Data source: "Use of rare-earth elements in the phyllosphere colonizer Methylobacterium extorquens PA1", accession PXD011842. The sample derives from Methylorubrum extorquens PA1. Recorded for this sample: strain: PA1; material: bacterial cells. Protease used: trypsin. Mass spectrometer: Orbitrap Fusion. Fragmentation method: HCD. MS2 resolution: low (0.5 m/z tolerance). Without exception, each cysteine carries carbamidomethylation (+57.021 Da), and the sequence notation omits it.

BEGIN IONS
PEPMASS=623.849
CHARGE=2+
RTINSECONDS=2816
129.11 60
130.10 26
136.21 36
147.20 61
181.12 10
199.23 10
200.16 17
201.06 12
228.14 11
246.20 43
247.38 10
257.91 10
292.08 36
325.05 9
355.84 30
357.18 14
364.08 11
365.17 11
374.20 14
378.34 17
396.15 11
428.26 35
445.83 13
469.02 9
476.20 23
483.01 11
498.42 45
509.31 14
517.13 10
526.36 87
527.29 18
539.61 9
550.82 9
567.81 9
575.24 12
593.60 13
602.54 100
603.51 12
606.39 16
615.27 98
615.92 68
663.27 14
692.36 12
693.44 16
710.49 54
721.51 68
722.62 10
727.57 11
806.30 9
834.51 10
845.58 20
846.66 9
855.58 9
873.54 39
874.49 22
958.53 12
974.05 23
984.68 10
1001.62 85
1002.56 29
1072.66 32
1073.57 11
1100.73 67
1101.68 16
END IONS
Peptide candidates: {"[+43.0058]-RVNIPSYQVK": "80%"}
What each peak is: [(147.20, "y1 +K"), (246.20, "y2 +V"), (374.20, "y3 +Q"), (721.51, "y6 +PSY"), (834.51, "y7 +I"), (200.16, "b1 +[+43.0058]-R"), (526.36, "b4 +VNI"), (710.49, "b6 +PS"), (873.54, "b7 +Y"), (1001.62, "b8 +Q"), (1100.73, "b9 +V"), (129.11, "y1-H2O"), (509.31, "b4-NH3"), (693.44, "b6-NH3"), (855.58, "b7-H2O"), (498.42, "a4"), (845.58, "a7"), (606.39, "b5-NH3 or y5-H2O"), (615.27, "parent-H2O++"), (136.21, "imm. Y"), (527.29, "b4 isotope"), (722.62, "y6 isotope"), (874.49, "b7 isotope"), (1002.56, "b8 isotope"), (1101.68, "b9 isotope")]